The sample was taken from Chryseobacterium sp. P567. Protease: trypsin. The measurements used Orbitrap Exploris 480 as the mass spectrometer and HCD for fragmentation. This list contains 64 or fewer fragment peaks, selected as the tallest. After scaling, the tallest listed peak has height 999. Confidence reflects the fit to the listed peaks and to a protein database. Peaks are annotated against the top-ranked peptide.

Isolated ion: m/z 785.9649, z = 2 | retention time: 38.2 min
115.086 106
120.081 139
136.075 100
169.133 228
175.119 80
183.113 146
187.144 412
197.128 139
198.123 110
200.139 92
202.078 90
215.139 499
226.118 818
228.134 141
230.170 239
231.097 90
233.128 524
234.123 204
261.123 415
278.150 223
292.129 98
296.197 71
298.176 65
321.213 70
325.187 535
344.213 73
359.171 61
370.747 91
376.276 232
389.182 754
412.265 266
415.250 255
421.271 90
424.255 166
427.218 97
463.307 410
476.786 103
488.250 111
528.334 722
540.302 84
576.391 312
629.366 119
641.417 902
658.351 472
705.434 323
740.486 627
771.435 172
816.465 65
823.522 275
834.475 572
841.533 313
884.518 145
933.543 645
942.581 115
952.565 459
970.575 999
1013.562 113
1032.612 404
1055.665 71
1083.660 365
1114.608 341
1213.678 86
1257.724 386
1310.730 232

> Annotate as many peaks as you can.
376.276 y1+ +K(+229.16)
463.307 y2+ +S
576.391 y3+ +L
705.434 y4+ +E
834.475 y5+ +E
933.543 y6+ +V
1032.612 y7+ +V
1257.724 y9+ +PQ
629.366 y9++
215.139 b2+ +TL
816.465 y5-H2O+
197.128 b2-H2O+
296.197 b3-H2O+
187.144 a2+
325.187 int. VPQ
424.255 int. VPQV
230.170 cleaved tag

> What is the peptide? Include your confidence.
TLVPQVVEELSK(+229.16)
Estimated probability: 99%
Next best: none in contention

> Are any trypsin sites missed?
It has none.

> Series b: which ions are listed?
b2.